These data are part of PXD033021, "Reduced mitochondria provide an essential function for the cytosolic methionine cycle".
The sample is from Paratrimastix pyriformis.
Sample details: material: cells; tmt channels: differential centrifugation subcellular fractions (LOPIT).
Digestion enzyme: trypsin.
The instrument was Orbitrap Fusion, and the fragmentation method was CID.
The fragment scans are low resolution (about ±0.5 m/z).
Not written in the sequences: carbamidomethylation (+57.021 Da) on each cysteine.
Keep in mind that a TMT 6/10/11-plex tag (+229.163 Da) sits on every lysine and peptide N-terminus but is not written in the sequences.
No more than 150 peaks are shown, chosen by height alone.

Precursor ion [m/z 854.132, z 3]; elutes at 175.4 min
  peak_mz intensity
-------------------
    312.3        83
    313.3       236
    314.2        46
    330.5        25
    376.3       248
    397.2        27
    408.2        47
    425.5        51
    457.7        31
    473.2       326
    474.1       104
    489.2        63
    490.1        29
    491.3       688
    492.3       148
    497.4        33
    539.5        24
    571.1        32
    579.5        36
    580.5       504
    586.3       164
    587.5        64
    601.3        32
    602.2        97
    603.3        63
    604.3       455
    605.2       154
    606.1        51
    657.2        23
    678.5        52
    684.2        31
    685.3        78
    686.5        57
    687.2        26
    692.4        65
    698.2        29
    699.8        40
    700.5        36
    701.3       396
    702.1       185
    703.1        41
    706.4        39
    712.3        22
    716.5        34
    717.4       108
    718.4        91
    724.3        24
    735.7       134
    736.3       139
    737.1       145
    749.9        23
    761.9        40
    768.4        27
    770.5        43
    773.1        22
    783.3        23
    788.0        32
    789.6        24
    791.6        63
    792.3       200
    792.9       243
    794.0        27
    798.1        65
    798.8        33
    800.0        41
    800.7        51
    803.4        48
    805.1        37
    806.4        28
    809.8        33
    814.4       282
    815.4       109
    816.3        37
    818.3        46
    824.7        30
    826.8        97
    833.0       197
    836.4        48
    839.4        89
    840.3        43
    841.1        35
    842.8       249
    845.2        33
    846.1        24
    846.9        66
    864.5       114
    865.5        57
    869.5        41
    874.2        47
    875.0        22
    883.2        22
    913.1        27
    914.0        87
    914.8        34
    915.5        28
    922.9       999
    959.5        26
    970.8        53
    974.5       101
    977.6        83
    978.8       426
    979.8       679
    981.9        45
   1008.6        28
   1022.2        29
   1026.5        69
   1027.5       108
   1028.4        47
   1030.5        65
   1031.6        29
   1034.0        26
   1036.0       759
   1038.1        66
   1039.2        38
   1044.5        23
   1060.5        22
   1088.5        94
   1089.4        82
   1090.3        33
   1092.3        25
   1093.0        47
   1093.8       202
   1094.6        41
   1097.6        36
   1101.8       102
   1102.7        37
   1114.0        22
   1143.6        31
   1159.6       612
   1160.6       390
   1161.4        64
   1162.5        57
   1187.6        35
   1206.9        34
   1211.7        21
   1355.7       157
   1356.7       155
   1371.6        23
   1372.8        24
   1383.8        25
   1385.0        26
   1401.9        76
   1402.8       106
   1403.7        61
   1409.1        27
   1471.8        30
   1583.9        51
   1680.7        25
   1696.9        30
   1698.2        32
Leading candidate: EDQVLCNAPVDLLM(ox)LLDK
Certainty: very high
Modifications: oxidation on M14
Molecular formula: C106[13C]8H192N24[15N]2O35S2
Theoretical neutral mass: 2559.3694 Da
Intensity explained: 57%
Bonds covered: 15 of 17
From protein: VWFA domain-containing protein (PAPYR_2428, A0ABQ8UX80)
Residues: 32-49
Taxon: Paratrimastix pyriformis
Neutral mass: 2559.374 Da
Residues whose order the peaks leave open: D2-Q3, P9-V10
Fragment ions: 922.9 is b14++ | 1036.0 is b16++ | 491.3 is y2 | 1159.6 is b8 | 580.5 is b8++ | 604.3 is y3 | 978.8 is b15++ | 701.3 is b4 | 1160.6 is b8 M+1 | 473.2 is y2-H2O | 814.4 is b5 | 376.3 is y1 | 792.3 is b12++ | 586.3 is y3-H2O | 1355.7 is b10 | 1356.7 is b10 M+1 | 605.2 is y3 M+1 | 492.3 is y2 M+1 | 737.1 is y11++ | 736.3 is b11++ | 864.5 is y5 | 815.4 is b5 M+1 | 717.4 is y4 | 1101.8 is y17++ | 974.5 is b6 | 602.2 is b3 | 1088.5 is b7 | 977.6 is y6 | 1089.4 is b7 M+1 | 1401.9 is y10 | 587.5 is y3-H2O M+1 | 865.5 is y5 M+1 | 1583.9 is b12 | 700.5 is y4-NH3 | 1187.6 is y8-H2O | 1696.9 is b13